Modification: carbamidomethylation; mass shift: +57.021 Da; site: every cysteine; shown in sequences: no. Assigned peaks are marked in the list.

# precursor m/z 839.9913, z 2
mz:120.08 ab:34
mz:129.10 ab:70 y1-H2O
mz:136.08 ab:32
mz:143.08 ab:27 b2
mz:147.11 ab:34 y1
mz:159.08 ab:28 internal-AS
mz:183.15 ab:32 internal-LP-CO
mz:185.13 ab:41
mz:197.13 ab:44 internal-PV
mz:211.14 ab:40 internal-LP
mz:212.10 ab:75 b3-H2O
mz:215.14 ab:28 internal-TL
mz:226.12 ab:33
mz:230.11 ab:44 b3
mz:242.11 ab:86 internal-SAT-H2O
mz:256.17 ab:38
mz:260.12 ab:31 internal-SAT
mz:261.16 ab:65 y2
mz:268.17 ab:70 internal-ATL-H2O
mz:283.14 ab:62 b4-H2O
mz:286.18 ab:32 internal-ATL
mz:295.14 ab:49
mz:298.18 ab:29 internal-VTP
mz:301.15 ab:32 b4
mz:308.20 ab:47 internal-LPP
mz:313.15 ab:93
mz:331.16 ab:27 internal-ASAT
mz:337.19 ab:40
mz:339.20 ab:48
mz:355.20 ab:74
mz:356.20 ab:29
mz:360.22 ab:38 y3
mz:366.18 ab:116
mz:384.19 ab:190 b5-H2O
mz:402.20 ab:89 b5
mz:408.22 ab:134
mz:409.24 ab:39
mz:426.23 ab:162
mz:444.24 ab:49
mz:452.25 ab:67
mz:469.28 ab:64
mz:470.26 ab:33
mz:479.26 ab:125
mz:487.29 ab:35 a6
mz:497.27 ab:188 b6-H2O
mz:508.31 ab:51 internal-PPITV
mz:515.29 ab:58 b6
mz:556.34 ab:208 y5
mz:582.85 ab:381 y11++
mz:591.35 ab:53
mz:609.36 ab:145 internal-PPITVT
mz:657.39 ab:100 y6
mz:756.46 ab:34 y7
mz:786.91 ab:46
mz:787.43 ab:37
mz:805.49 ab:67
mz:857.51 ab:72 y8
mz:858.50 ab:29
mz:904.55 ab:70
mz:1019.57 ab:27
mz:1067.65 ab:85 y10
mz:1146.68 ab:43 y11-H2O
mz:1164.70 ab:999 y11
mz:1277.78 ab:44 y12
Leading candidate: AASATLPPITVTPVVNK
Certainty: 0.99
Mods: none
Calculated mass: 1677.9665 Da
Error: +0.9 ppm
Share of listed intensity explained: 69%
Cleavages seen: 13 of 16
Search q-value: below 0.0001
Protein: Calcium-activated chloride channel regulator 1 (Clca1, Q9D7Z6)
Location: 584-600
Order not fixed by the main ion series: P8-I9, P13-V14

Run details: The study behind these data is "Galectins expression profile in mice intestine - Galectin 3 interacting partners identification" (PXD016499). This one is from Mus musculus. Proteins were cut into peptides with trypsin. Ion dissociation was performed by HCD.